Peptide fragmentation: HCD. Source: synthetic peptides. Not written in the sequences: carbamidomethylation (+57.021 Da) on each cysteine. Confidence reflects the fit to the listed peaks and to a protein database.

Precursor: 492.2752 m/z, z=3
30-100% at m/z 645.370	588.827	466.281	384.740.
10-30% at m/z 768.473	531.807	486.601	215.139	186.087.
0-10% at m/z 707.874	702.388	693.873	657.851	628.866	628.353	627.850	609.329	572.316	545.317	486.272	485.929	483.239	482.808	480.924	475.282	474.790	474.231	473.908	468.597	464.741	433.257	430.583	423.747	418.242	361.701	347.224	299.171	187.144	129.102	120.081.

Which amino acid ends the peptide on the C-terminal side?
Arginine, i.e. R.

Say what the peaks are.
361.701 y5^2, 418.242 y6^2 +I, 474.790 y7^2 +I, 531.807 y8^2 +N, 588.827 y9^2 +N, 645.370 y10^2 +L, 430.583 y10^3, 702.388 y11^2 +N, 468.597 y11^3, 186.087 b2 +AN, 299.171 b3 +L, 693.873 y11-NH3^2, 486.272 precursor-H2O^3, 486.601 precursor-NH3^3, 433.257 int IYR

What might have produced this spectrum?
ANLNNIIYRVER (99%)